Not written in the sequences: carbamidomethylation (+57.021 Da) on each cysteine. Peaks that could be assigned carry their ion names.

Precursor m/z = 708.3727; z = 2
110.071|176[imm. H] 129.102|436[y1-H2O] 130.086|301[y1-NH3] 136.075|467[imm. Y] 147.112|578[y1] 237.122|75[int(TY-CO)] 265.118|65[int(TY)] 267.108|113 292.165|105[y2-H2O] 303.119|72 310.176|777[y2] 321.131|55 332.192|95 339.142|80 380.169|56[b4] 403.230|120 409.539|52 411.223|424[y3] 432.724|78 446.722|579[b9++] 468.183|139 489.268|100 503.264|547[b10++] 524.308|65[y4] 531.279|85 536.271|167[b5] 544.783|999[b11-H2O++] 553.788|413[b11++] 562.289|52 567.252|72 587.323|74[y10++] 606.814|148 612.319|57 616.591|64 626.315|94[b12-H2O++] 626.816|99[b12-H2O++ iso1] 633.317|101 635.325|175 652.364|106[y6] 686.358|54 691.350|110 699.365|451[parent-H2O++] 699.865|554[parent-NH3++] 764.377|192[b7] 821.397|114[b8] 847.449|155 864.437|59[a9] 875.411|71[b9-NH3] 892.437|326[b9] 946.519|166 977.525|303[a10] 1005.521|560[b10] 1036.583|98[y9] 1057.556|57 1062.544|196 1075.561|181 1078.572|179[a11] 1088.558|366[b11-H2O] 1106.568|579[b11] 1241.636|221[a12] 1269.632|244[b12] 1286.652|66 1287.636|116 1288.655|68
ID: AGNHRVEGALTYK
Certainty: 0.99
Modified residues: none; Calculated monoisotopic mass: 1414.7317 Da; Error: -0.6 ppm; Measured neutral mass: 1414.731 Da; Order taken from the database: A1-N3, V6-E7
Likely co-fragmented peptide: NSHEVTLTEAGQK, 2+, precursor 707.35. Ions: y3 = 332.192 | b3 = 339.142 | y4 = 403.230 | b4 = 468.183 | b5 = 567.252 | y6 = 633.317 | y8 = 847.449 | y9 = 946.519 | y10 = 1075.561

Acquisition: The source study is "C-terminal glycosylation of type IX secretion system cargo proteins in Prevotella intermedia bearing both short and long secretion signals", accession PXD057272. The sample was sourced from Prevotella intermedia ATCC 25611 = DSM 20706. The sample: strain: ATCC 25611; medium: brain-heart infusion and tryptic soy broth with hemin, vitamin K and cysteine; time: 24 h growth. Proteins were proteolysed with trypsin. The peptides were measured on Orbitrap Fusion Lumos.